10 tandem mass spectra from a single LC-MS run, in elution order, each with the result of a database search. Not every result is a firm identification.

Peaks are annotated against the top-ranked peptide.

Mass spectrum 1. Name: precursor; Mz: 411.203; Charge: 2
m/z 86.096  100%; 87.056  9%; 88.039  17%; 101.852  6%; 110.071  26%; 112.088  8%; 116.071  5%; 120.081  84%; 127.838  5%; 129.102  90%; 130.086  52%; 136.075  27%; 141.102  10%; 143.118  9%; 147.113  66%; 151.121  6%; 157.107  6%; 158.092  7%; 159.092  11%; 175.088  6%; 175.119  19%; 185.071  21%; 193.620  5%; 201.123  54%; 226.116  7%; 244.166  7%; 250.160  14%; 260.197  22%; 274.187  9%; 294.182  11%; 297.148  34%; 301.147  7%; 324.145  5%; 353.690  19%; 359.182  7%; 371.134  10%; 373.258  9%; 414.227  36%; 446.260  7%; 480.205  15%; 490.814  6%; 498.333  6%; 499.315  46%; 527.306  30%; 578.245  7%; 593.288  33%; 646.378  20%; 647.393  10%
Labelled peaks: nothing assigned
Ranked matches: no confident match

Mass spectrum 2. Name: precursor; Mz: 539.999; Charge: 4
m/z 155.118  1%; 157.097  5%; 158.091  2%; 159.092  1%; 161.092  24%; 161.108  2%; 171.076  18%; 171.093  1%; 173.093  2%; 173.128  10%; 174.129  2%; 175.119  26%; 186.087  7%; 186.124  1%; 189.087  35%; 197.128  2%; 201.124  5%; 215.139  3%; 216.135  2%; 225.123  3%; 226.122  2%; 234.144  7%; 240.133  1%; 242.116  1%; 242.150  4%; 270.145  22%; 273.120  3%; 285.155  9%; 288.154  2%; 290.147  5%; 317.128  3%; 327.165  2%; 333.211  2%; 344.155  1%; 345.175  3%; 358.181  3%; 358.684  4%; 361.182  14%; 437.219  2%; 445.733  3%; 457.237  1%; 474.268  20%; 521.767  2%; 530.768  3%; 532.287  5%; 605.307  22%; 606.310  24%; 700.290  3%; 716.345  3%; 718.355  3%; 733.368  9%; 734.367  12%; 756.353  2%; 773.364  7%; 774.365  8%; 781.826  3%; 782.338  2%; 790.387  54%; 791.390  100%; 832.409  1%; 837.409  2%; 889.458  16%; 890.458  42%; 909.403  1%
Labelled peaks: 234.144 [y2 +SK]; 333.211 [y3 +V]; 773.364 [y6 +NYY]; 781.826 [y13^2]; 201.124 [b2 +VT]; 345.175 [b4 +GS]; 216.135 [y2-18]; 756.353 [y6-17]; 240.133 [b3-18]; 327.165 [b4-18]; 173.128 [a2]
Ranked matches:
1) VTGSHLTSMHSMDNYYVSK, high, 90%
Apparently also in the isolation window: STVGQMLADR, 2+, precursor 539.27. Ions: 175.119 [y1]; 189.087 [b2]; 288.154 [b3]; 290.147 [y2]; 361.182 [y3]; 474.268 [y4]; 605.307 [y5]; 790.387 [y7]

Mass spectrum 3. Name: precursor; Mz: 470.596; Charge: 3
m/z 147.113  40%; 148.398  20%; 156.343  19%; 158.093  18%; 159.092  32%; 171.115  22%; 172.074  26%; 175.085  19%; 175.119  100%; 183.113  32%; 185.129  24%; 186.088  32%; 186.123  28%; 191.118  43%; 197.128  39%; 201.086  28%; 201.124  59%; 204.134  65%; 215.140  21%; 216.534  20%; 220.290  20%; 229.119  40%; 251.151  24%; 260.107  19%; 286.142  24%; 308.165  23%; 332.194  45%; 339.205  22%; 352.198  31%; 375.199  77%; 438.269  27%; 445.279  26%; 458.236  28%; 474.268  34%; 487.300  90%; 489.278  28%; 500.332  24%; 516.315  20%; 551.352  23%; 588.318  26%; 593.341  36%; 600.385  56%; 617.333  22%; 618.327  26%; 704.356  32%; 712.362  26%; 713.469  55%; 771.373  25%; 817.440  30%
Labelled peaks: 147.113 [y1 +K]; 204.134 [y2 +G]; 332.194 [y4 +GA]; 445.279 [y5 +L]; 617.333 [y7 +GD]; 704.356 [y8 +S]; 817.440 [y9 +L]; 215.140 [b2 +TI]; 352.198 [b3 +H]; 593.341 [b5 +LQ]; 186.123 [y2-18]; 197.128 [b2-18]; 186.088 [internal-GAG]; 286.142 [internal-GDL]
Ranked matches:
1) TIHLQLSGDLGAGK, very high, 98%

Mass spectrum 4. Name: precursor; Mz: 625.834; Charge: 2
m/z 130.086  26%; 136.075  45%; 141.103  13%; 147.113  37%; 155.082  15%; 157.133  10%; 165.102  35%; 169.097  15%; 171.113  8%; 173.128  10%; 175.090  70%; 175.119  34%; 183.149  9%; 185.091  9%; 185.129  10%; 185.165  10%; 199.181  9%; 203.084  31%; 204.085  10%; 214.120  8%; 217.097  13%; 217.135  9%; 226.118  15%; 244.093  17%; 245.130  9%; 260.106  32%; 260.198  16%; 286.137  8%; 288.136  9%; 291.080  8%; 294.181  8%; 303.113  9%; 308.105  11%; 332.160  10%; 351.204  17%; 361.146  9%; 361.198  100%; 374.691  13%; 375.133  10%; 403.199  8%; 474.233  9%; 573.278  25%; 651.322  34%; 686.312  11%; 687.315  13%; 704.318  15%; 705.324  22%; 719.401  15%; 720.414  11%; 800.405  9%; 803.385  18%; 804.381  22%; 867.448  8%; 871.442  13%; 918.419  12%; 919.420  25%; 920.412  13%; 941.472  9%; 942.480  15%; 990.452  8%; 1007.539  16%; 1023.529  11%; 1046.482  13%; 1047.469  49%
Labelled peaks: 147.113 [y1 +K]; 260.198 [y2 +L]; 1007.539 [y9]; 130.086 [y1-17]; 226.118 [b2-18]
Ranked matches:
1) DKGLDFDTVLK, low, 50%
Apparently also in the isolation window: AMGADVMPDWR, 2+, precursor 624.78. Ions: 175.119 [y1]; 203.084 [b2]; 260.106 [b3]; 361.198 [y2]; 573.278 [y4]; 704.318 [y5]; 803.385 [y6]; 918.419 [y7]

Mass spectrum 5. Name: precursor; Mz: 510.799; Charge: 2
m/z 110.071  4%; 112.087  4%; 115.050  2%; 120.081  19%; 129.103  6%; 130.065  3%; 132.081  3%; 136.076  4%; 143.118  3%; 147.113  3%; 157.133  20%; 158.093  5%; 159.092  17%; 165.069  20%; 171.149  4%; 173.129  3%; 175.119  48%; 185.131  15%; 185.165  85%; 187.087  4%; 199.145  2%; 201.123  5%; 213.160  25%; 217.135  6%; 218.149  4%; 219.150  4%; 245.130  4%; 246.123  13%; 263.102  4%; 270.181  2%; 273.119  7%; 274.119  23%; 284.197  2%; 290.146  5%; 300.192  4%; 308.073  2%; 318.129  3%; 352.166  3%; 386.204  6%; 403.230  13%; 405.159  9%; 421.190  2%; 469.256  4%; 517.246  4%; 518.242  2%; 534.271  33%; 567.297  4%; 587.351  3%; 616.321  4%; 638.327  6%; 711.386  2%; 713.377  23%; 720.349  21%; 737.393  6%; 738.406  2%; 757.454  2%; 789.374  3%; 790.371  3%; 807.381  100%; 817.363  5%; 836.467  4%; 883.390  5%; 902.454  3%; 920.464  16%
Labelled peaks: 147.113 [y1 +K]; 218.149 [y2 +A]; 567.297 [y4 +YW]; 638.327 [y5 +A]; 737.393 [y6 +V]; 836.467 [y7 +V]; 185.131 [b2 +AL]; 284.197 [b3 +V]; 129.103 [y1-18]; 201.123 [y2-17]; 157.133 [a2]; 136.076 [immonium Y]; 159.092 [immonium W]
Ranked matches:
1) ALVVAYWAK, high, 90%
Apparently also in the isolation window: VLSWMIDR, 2+, precursor 510.27. Ions: 175.119 [y1]; 213.160 [b2]; 290.146 [y2]; 300.192 [b3]; 403.230 [y3]; 534.271 [y4]; 720.349 [y5]; 807.381 [y6]; 920.464 [y7]

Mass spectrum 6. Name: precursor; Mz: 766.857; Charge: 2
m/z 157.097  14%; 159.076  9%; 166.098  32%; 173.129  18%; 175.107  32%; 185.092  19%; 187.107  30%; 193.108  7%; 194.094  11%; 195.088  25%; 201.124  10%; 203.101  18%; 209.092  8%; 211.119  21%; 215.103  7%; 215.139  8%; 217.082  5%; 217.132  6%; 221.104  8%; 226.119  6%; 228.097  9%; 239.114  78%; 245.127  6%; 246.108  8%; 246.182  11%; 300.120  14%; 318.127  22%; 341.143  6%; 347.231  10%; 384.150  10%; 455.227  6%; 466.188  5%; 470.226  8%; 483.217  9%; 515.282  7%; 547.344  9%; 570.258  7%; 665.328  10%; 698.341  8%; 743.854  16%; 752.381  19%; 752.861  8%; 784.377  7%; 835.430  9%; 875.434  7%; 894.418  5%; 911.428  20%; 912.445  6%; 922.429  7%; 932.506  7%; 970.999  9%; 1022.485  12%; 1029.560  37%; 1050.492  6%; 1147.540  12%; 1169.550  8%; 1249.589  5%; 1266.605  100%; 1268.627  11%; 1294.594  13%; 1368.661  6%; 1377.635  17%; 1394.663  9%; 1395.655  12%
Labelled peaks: nothing assigned
Ranked matches: unknown

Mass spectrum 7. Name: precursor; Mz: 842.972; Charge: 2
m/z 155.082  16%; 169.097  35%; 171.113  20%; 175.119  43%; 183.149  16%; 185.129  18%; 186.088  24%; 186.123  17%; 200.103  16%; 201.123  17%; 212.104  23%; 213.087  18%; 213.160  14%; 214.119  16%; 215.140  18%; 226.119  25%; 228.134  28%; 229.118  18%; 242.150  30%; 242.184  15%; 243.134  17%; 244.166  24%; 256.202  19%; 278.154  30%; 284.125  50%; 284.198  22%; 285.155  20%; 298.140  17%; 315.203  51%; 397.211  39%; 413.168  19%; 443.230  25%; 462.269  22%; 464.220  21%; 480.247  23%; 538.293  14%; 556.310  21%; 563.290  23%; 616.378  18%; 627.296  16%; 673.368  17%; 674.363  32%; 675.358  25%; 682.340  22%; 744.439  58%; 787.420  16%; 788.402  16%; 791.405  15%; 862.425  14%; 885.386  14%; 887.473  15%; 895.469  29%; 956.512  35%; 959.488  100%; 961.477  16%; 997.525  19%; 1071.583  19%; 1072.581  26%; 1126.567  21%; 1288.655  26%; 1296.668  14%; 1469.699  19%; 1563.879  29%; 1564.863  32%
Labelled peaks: nothing assigned
Ranked matches: no reliable match

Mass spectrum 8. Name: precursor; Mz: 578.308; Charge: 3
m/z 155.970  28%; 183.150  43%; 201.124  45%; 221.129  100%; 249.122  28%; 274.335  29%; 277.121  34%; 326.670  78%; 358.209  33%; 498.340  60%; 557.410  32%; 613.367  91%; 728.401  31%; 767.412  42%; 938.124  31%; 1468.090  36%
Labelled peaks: 498.340 [y4]; 613.367 [y5 +D]; 249.122 [b2 +TF]; 221.129 [a2]
Ranked matches:
1) TFEVSLDNTLDLLPR, low, 60%

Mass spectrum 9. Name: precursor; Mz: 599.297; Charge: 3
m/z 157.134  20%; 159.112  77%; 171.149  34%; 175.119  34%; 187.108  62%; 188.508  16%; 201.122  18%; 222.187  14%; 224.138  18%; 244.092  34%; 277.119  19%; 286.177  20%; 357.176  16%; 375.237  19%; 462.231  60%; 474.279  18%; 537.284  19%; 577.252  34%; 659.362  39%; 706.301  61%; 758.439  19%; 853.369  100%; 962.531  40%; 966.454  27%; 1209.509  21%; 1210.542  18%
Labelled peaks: 175.119 [y1 +R]; 462.231 [y4 +TGE]; 577.252 [y5 +D]; 706.301 [y6 +E]; 853.369 [y7 +F]; 966.454 [y8 +L]; 357.176 [internal-IDQ]
Ranked matches:
1) AALFAIDQLFEDTGER, high, 90%

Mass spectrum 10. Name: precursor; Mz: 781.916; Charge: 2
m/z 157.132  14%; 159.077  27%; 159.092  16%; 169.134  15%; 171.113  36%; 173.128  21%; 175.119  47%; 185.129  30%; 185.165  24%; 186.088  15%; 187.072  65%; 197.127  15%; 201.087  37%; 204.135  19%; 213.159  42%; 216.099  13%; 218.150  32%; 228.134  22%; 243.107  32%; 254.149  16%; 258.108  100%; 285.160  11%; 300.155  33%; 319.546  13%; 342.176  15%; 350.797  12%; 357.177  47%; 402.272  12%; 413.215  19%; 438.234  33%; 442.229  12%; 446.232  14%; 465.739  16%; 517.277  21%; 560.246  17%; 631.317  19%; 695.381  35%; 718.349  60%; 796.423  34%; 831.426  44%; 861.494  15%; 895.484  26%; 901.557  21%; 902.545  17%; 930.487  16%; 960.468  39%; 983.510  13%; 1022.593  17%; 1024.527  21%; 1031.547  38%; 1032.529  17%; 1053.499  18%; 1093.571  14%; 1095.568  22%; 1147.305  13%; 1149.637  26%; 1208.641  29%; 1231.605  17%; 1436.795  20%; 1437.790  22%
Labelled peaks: nothing assigned
Ranked matches: unidentified
Some peaks fit a peptide that may have been co-isolated: MNKGELVSAIAAEAELSNAAAER, 3+, precursor 782.39. Ions: 175.119 [y1]; 446.232 [y4]; 517.277 [y5]; 560.246 [b5]; 631.317 [y6]; 718.349 [y7]; 831.426 [y8]; 960.468 [y9]

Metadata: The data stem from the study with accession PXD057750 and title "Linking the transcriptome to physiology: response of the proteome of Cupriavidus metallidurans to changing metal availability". This one is from Cupriavidus metallidurans CH34. Recorded for this sample: medium: Tris-buffered mineral salt medium with sodium gluconate. The digest was prepared with trypsin. For these measurements the instrument was Orbitrap Exploris 480 and fragmentation was done by HCD.